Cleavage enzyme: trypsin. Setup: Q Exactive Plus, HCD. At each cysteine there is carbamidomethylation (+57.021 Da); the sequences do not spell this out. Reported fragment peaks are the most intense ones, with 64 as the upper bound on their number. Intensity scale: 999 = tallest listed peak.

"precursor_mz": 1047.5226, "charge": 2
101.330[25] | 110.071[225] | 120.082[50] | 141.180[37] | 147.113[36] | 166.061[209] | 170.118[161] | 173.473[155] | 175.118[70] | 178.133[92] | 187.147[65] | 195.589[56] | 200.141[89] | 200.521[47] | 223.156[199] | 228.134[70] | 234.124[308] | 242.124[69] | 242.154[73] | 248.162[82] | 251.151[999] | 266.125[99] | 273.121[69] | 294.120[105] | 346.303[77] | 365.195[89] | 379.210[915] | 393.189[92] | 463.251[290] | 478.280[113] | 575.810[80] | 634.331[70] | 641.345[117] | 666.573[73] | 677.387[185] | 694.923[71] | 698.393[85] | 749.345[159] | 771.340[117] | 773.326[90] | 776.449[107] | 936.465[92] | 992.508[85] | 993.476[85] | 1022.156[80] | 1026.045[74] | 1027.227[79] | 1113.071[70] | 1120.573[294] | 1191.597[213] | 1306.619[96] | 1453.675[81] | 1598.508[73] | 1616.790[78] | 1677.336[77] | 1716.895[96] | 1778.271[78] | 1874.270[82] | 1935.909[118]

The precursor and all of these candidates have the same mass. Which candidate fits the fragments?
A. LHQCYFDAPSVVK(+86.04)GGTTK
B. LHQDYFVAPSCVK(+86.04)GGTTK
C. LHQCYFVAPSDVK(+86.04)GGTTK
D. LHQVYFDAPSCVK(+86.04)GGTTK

D = LHQVYFDAPSCVK(+86.04)GGTTK.

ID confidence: highly likely
Peak assignments:
| m/z | ion |
|---|---|
| 110.071 | immonium H |
| 120.082 | immonium F |
| 147.113 | y1 |
| 200.141 | QV-CO internal |
| 223.156 | a2 |
| 228.134 | QV internal |
| 248.162 | y2 |
| 251.151 | b2 |
| 266.125 | HQ internal |
| 365.195 | HQV internal |
| 379.210 | b3 |
| 463.251 | y5 |
| 478.280 | b4 |
| 641.345 | b5 |
| 677.387 | y6 |
| 776.449 | y7 |
| 936.465 | y8 |
| 1120.573 | y10 |
| 1191.597 | y11 |
| 1306.619 | y12 |
| 1453.675 | y13 |
| 1616.790 | y14 |